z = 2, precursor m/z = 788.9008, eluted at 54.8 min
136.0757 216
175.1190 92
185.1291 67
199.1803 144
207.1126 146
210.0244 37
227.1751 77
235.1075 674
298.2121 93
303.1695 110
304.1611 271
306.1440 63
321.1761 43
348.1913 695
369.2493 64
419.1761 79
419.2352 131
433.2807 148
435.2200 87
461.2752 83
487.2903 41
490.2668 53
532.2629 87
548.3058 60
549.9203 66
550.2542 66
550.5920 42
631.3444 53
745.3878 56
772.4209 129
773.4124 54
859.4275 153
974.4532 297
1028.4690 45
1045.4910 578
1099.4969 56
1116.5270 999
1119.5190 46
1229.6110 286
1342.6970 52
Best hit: YALIAADNNVLDER
Match probability: 0.99
Mods: none | Chemical formula: C68H109N19O24 | Calculated mass: 1575.7893 Da | Error: -1.4 ppm | Intensity explained: 83% | Bond coverage: 10 of 13 | Protein match: Allophycocyanin subunit beta-18 (apcF, P74551) | Species: Synechocystis sp. | Neutral mass: 1575.787 Da | Specificity: one end was not made by the enzyme
Marked peaks: [(136.08, "imm. Y"), (175.12, "y1"), (185.13, "internal-AL"), (199.18, "internal-LI-CO"), (207.11, "a2"), (227.18, "internal-LI"), (235.11, "b2"), (298.21, "internal-ALI"), (304.16, "y2"), (348.19, "b3"), (369.25, "internal-ALIA"), (433.28, "a4"), (461.28, "b4"), (550.25, "y10-NH3(2+)"), (631.34, "y5"), (745.39, "y6"), (859.43, "y7"), (974.45, "y8"), (1028.47, "y9-NH3"), (1045.49, "y9"), (1099.50, "y10-NH3"), (1116.53, "y10"), (1229.61, "y11"), (1342.70, "y12")]

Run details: Taxon: Synechocystis sp. PCC 6803 substr. GT-S. Conditions of this sample: treatment: BS3 chemical cross-linking. For digestion, trypsin was used. Which instrument? Q Exactive HF.